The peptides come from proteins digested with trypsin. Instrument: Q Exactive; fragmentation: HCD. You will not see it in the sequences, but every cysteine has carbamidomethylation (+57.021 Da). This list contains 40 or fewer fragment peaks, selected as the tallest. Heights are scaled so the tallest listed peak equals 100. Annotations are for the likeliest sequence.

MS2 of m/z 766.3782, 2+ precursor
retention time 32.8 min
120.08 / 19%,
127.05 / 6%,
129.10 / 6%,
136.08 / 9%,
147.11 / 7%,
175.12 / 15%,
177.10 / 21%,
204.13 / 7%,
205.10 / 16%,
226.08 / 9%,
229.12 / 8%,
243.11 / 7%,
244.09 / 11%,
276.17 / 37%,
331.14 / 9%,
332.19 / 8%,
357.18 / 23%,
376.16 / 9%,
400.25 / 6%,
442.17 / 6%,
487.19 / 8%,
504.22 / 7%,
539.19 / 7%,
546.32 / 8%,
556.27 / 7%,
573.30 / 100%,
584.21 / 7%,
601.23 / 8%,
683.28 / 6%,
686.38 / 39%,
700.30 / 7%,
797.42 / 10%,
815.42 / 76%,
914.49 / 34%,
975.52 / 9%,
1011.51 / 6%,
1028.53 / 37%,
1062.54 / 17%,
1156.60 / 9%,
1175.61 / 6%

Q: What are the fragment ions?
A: 175.12 (y1+) | 276.17 (y2+) | 573.30 (y5+) | 686.38 (y6+) | 815.42 (y7+) | 914.49 (y8+) | 1028.53 (y9+) | 1156.60 (y10+) | 205.10 (b2+) | 376.16 (b4+) | 504.22 (b5+) | 556.27 (y5-NH3+) | 1011.51 (y9-NH3+) | 487.19 (b5-NH3+) | 601.23 (b6-NH3+) | 700.30 (b7-NH3+) | 177.10 (a2+) | 229.12 (VE internal) | 243.11 (NQ internal) | 120.08 (imm F)

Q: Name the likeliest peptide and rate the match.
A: GFGNQNVELPAETR (99%)

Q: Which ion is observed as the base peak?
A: The ion observed at m/z 573.30 is y5+. It represents the last 5 residues (PAETR), charge 1+.

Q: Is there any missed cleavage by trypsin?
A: Zero.